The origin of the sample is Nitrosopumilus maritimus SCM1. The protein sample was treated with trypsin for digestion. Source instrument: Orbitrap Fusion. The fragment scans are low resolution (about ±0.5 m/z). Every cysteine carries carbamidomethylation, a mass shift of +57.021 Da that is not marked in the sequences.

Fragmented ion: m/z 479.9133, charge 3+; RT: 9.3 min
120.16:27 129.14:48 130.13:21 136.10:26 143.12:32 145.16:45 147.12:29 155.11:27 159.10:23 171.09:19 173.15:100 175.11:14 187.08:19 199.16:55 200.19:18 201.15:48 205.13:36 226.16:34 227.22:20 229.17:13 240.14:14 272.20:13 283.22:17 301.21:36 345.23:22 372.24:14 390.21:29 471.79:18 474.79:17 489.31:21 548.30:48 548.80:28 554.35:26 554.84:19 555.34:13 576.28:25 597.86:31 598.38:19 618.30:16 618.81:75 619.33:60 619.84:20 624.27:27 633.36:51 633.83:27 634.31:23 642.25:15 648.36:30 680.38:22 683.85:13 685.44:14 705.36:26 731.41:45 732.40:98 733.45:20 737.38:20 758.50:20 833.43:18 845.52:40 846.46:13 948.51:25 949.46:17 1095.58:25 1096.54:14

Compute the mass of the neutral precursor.
By the relation M = (m/z − 1.00728) × 3, M is 1436.718 Da.

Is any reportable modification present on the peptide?
No, none to report.

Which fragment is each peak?
mz,ion
120.16,imm. F
129.14,y1-H2O
145.16,a2
147.12,y1
155.11,b2-H2O
173.15,b2
226.16,b3-H2O
372.24,y4-H2O
390.21,y4
474.79,y9++
489.31,y5
548.30,y10++
576.28,y6
597.86,y11++
633.36,y12++
683.85,y13++
705.36,y7
833.43,y8
948.51,y9
1095.58,y10
1096.54,y10 isotope

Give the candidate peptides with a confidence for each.
ATAVFDKESVGGEK (confidence 99%)

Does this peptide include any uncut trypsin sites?
1, after K7.